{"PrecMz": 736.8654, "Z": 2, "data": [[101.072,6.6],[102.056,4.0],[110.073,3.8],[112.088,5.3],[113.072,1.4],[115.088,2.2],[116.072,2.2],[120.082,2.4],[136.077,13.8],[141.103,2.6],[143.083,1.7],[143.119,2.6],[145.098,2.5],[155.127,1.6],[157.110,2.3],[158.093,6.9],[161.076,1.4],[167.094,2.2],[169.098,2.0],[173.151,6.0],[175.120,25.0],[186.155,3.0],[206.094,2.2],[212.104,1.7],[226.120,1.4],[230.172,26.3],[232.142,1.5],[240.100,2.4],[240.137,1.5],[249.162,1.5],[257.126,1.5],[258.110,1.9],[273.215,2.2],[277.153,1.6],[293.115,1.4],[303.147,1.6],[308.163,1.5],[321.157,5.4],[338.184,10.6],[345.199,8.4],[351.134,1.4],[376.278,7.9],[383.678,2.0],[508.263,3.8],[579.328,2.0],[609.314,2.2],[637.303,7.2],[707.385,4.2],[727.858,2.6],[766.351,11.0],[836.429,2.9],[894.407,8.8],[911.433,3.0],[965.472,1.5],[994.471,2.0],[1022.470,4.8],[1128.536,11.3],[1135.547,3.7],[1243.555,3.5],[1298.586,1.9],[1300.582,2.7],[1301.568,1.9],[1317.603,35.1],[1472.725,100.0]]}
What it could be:
  [TMT6plex]-DYEEQQLYR (prob. 0.99)
Modifications: a TMT 6/10/11-plex tag on the N-terminus
Share of listed intensity explained: 70%
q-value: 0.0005
Source protein: LPS-assembly lipoprotein LptE (lptE, Q0K708)
Position in protein: 143-151
Taxon: Cupriavidus necator
Measured neutral mass: 1471.716 Da
Fragment matches: {"175.120": "y1 +R", "338.184": "y2 +Y", "579.328": "y4 +QL", "707.385": "y5 +Q", "836.429": "y6 +E", "965.472": "y7 +E", "1128.536": "y8 +Y", "345.199": "b1 +[TMT6plex]-D", "508.263": "b2 +Y", "637.303": "b3 +E", "766.351": "b4 +E", "894.407": "b5 +Q", "1022.470": "b6 +Q", "1135.547": "b7 +L", "157.110": "y1-H2O", "158.093": "y1-NH3", "321.157": "y2-NH3", "609.314": "a3", "994.471": "a6", "727.858": "precursor-H2O++", "1472.725": "precursor", "101.072": "imm. Q", "102.056": "imm. E", "112.088": "imm. R-NH3", "136.077": "imm. Y", "230.172": "cleaved tag"}

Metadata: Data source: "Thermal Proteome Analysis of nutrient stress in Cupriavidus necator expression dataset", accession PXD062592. This one is from Cupriavidus necator H16. Peptides were produced with trypsin as the protease. Acquisition instrument: Q Exactive. Peaks come from MaxQuant's processed lists, in which most multiply charged fragments are given as 1+.